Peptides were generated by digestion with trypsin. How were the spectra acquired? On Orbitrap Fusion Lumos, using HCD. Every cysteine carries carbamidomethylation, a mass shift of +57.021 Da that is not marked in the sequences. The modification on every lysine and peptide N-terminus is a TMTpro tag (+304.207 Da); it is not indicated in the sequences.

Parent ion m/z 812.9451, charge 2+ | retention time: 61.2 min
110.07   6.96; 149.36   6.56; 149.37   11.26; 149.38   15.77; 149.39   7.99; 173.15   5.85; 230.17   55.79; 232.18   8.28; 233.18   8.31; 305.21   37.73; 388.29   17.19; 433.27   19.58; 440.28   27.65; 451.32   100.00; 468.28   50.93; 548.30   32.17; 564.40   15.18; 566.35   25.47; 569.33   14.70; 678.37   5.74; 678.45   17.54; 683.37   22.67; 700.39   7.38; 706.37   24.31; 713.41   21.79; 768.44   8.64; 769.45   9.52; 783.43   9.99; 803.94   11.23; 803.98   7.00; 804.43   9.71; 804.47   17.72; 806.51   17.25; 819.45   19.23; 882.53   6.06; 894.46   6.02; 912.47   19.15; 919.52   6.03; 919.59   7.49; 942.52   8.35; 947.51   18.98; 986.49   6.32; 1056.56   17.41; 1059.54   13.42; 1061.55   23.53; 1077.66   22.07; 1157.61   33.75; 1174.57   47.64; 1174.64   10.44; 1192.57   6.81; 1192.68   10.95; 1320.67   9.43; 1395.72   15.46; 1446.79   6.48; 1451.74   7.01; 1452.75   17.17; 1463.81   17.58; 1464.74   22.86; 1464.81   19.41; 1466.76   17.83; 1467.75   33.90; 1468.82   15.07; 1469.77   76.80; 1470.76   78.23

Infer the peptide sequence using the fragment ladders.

Precursor record: m/z 812.9451 | charge 2+ | neutral mass 1623.876 Da.

From the C-terminus, the y series, with water plus one proton (19.018) as its origin:
y1 451.32: +432.30 = K(+304.21)
y2 566.35: +115.03 = D
y3 713.41: +147.06 = F
y5 942.52: +229.11 = possibly Q + T (order not shown)
y6 1056.56: +114.04 = N
y7 1157.61: +101.05 = T
Intact peptide (MH+) less the final y ion: 467.27 = Y with the terminal +304.21

b series (read from the N-terminus; start 1.007, a proton):
b1 468.28: +467.27 = Y with the terminal +304.21
b2 569.33: +101.05 = T
b3 683.37: +114.04 = N
b5 912.47: +229.10 = possibly Q + T (order not shown)
b6 1059.54: +147.07 = F
b7 1174.57: +115.03 = D
Last b ion to whole peptide (MH+, less water): 432.30 = K(+304.21)

That gives YTN[229.10 Da]FDK; these steps do not settle the rest.

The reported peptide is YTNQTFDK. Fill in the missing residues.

229.10: QT, 229.106 by calculation
Whole peptide: calculated 1623.875 Da, measured 1623.876.

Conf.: 0.99
Annotated peaks: 451.32 = y1, 468.28 = b1, 1174.57 = b7, 305.21 = whole tag, 1157.61 = y7, 440.28 = a1, 566.35 = y2, 683.37 = b3, 713.41 = y3, 912.47 = b5, 1056.56 = y6, 569.33 = b2, 1059.54 = b6, 803.94 = precursor-H2O²⁺, 804.43 = precursor-NH3²⁺, 942.52 = y5, 894.46 = b5-H2O
Probably mixed in: QDGTIQNLK [z=2] - 548.30 = b2, 564.40 = y2, 678.45 = y3, 706.37 = b4, 806.51 = y4, 819.45 = b5, 919.59 = y5, 947.51 = b6, 1061.55 = b7, 1077.66 = y7, 1174.64 = b8, 1192.68 = y8